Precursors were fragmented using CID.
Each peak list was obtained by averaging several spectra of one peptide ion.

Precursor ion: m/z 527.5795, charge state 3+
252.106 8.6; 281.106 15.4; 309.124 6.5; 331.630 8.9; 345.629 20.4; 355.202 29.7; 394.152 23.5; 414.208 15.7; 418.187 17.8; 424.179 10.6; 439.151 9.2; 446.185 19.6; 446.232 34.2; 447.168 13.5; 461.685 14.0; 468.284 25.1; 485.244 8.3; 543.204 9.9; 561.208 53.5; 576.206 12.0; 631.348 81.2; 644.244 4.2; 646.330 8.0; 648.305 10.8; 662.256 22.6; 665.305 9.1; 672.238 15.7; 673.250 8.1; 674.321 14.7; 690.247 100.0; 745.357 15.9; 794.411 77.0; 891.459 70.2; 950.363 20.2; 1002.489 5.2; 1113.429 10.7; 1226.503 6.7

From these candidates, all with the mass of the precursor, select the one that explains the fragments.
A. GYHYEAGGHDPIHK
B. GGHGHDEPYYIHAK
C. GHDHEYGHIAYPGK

B - GGHGHDEPYYIHAK. The counts of b and y ions that match are 1 for A, 18 for B and 2 for C.

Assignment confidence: 0.99
Identified fragments:
mz,ion
355.202,y3
468.284,y4
631.348,y5
794.411,y6
891.459,y7
446.232,y7²⁺
665.305,y11²⁺
252.106,b3
309.124,b4
446.185,b5
561.208,b6
281.106,b6²⁺
690.247,b7
345.629,b7²⁺
394.152,b8²⁺
950.363,b9
1113.429,b10
1226.503,b11
1002.489,y8-H2O
543.204,b6-H2O
672.238,b7-H2O
418.187,a5
662.256,a7
414.208,YIH internal
424.179,PYY internal
439.151,GHDE internal
447.168,HGHD internal
485.244,YIHA internal
674.321,PYYIH internal
745.357,PYYIHA internal
673.250,b7-H2O isotope